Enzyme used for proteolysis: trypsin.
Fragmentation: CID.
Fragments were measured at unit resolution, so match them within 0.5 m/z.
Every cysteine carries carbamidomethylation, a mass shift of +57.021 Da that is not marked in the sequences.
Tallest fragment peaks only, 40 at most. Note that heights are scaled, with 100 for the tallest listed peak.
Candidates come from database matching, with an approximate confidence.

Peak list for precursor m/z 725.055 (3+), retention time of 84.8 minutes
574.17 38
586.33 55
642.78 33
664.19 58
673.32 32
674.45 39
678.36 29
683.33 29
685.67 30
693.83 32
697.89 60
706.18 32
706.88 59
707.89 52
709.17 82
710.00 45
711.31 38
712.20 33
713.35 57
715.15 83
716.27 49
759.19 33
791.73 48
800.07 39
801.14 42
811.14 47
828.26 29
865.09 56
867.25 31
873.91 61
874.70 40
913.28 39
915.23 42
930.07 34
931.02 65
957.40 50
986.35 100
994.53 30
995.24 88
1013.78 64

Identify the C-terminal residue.
Lysine (K)

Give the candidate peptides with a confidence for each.
AIEIFEDIAQQSLNNNLLK
Confidence in the match: 0.99

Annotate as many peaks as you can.
715.15 -> y6; 828.26 -> y7; 915.23 -> y8; 586.33 -> y10(2+); 678.36 -> y12(2+); 873.91 -> y15(2+); 994.53 -> y17(2+); 574.17 -> b5; 673.32 -> b12(2+); 957.40 -> b17(2+); 1013.78 -> b18(2+); 716.27 -> y6 M+1